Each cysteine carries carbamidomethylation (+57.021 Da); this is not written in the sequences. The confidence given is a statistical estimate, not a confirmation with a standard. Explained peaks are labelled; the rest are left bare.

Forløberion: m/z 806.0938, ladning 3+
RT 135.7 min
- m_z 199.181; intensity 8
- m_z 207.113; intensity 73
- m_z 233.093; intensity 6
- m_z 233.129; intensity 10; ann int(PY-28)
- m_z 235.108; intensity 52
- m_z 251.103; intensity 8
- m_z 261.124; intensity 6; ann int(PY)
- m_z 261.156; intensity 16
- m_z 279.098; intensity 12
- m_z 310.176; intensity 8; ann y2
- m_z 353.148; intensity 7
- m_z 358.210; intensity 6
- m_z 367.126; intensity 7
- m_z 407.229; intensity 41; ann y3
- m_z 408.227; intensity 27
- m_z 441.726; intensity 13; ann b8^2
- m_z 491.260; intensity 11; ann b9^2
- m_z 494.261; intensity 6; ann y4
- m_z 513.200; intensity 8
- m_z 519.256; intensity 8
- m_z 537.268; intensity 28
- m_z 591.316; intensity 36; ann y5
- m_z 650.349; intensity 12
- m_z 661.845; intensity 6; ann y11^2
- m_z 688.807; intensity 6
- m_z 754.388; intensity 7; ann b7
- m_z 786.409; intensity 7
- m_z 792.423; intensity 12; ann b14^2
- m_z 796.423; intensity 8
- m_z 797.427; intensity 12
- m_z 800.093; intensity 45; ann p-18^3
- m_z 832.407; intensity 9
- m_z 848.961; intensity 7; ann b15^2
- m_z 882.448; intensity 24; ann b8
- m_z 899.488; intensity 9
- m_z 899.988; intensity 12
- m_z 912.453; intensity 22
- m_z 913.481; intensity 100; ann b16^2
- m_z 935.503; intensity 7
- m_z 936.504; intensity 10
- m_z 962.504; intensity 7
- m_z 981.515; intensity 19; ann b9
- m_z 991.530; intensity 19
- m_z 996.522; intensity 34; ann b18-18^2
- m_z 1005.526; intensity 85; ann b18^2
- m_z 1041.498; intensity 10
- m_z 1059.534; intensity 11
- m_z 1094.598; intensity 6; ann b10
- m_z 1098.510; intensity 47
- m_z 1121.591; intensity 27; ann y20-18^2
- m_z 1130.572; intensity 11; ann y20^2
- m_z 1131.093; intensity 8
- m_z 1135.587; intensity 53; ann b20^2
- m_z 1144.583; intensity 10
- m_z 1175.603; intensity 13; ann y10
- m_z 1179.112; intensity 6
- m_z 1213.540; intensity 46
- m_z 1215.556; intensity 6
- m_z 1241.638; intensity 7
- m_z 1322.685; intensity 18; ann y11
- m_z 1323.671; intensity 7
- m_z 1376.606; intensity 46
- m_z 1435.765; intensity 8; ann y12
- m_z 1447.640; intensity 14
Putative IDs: {"RPSENLGQVLFGERIEPSPYK": 0.99}
PTMs: none
Formula: C108H170N30O33
Precursor error: +2.0 ppm
Backbone bonds with an ion: 13 of 20
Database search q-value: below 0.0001
Species: Mus musculus
Precursor neutral mass: 2415.260 Da
Probable second peptide in the scan: YAYDGEDFIEFNK [z=2] - b2 235.108, y2 261.156, y3 408.227, b4 513.200, y4 537.268, y5 650.349, y7 912.453, y8 1041.498, y9 1098.510, y10 1213.540, y11 1376.606, y12 1447.640

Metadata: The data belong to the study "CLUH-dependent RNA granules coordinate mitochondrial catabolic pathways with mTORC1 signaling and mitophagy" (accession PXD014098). The biological source of the sample is Mus musculus. Experimental condition: material: primary hepatocytes; genotype: liver-specific Cluh knockout. Digestion of the proteins employed trypsin. MS2 spectra: HCD, acquired on Q Exactive.